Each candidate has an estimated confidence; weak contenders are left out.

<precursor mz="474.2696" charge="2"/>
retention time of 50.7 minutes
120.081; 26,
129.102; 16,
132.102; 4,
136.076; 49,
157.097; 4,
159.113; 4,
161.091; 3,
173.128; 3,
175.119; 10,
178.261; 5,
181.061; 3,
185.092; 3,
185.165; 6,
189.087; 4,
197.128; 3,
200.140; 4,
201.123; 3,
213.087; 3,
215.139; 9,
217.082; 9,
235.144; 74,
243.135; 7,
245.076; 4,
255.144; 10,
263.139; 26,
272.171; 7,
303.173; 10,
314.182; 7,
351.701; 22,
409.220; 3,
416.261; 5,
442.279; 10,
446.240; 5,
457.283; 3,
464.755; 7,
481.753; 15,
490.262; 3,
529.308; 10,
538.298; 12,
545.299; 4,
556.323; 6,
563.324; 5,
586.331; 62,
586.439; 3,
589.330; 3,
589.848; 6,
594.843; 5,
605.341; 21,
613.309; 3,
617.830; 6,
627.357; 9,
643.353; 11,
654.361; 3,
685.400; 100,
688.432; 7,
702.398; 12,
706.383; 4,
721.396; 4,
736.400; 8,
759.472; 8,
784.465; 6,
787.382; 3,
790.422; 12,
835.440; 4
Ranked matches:
1. YVVGGSIPR (confident, 99%)
Precursor error: +1.1 ppm
Measured neutral mass: 946.525 Da
Matched peaks: 175.12 [y1], 272.17 [y2], 529.31 [y5], 586.33 [y6], 685.40 [y7], 784.47 [y8], 263.14 [b2], 255.14 [y2-17], 235.14 [a2], 129.10 [internal VG-28], 157.10 [internal VG], 173.13 [internal SI-28], 201.12 [internal SI], 136.08 [immonium Y]

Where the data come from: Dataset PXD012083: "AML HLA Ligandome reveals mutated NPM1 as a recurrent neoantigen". This sample is of Homo sapiens origin. Sample conditions: clinical group: acute myeloid leukemia; extract: HLA-bound peptides (immunoprecipitation). The peptides went into the measurement without being digested by a protease. Tandem mass spectra were obtained by HCD.